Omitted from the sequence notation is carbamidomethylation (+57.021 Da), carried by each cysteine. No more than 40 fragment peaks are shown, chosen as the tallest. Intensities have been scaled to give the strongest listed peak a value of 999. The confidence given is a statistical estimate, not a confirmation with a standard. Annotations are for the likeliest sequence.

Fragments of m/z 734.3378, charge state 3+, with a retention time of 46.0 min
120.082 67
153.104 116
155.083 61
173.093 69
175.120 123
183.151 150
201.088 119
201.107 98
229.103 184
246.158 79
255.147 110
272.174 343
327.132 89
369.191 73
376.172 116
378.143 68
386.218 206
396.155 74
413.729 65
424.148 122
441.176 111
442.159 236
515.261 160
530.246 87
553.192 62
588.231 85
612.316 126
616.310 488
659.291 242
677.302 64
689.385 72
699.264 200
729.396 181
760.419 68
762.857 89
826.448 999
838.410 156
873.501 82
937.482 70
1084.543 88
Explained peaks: 175.120 = y1; 272.174 = y2; 386.218 = y3; 515.261 = y4; 616.310 = y5; 729.396 = y6; 826.448 = y7; 413.729 = y7^2+; 762.857 = y14^2+; 201.088 = b2; 677.302 = b6; 255.147 = y2-NH3; 369.191 = y3-NH3; 937.482 = y8-NH3; 659.291 = b6-H2O; 173.093 = a2; 155.083 = PG internal; 201.107 = PM-CO internal; 229.103 = PM internal; 327.132 = PGN(+0.98)G internal; 376.172 = PMF internal; 442.159 = PGN(+0.98)GD internal; 530.246 = PMFPG internal; 120.082 = Imm-F
Call: AETPMFPGN(+0.98)GDEQPLTENPR
Estimated confidence: moderate, 70%
Could also be: AETPMFPGNGDEQ(+0.98)PLTENPR (very weak, 20%)
From protein: Pro-opiomelanocortin (POMC, P01189)
Organism: Homo sapiens

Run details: The sample was prepared from Homo sapiens. Fragmentation: HCD.